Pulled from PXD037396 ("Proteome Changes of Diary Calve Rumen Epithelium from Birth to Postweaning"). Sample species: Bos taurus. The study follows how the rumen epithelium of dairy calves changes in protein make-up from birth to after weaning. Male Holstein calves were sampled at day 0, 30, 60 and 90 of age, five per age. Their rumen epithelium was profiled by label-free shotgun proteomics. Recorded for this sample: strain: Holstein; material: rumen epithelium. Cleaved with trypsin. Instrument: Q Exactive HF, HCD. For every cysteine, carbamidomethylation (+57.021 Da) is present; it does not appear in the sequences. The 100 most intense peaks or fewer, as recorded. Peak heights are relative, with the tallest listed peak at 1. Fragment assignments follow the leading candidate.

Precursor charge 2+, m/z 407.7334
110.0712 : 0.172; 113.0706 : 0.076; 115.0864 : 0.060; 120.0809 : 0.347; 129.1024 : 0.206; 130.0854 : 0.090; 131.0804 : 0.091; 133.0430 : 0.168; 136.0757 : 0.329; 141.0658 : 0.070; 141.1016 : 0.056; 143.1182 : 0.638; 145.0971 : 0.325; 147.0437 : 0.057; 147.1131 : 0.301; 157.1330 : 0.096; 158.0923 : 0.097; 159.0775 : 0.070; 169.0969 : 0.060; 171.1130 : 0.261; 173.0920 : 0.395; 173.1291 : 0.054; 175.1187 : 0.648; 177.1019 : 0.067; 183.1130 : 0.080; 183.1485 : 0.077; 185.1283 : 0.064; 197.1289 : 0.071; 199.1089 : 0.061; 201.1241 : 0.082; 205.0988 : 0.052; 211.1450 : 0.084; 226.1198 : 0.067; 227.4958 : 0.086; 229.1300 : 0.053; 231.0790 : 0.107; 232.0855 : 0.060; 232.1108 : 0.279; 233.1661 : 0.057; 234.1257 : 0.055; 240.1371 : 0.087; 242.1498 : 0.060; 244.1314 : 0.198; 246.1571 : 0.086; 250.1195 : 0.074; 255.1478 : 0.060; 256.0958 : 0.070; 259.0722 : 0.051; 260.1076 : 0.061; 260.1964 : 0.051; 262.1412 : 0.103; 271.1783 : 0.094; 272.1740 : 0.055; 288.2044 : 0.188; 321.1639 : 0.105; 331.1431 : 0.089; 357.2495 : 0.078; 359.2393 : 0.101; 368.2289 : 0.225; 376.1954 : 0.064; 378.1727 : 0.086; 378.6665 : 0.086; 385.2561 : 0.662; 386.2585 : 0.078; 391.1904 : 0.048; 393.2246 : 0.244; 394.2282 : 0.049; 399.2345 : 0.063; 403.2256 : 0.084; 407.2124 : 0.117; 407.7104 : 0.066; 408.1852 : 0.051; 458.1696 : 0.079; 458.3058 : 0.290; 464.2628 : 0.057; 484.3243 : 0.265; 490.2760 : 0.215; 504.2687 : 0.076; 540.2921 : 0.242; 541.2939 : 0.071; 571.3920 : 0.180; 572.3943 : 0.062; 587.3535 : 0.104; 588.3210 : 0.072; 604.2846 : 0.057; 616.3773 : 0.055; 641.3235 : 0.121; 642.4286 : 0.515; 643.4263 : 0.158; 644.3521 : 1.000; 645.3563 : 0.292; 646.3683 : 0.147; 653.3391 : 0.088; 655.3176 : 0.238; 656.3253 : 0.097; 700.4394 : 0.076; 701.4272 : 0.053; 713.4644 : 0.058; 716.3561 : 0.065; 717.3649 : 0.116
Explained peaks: 644.3521: y5, 385.2561: y3, 175.1187: y1, 143.1182: a2, 645.3563: y5 iso1, 484.3243: y4, 171.1130: b2, 368.2289: y3-NH3, 288.2044: y2, 133.0430: imm C(cam), 158.0923: y1-NH3, 271.1783: y2-NH3, 331.1431: b3, 386.2585: y3 iso1
Candidate peptides:
  GICVPIR: 95%
Elemental formula: C35H63N11O9S
Precursor mass error: -1.0 ppm
Matched intensity: 33%
Cleavages seen: 5 of 6
Precursor neutral mass: 813.452 Da
Order not fixed by the main ion series: G1-I2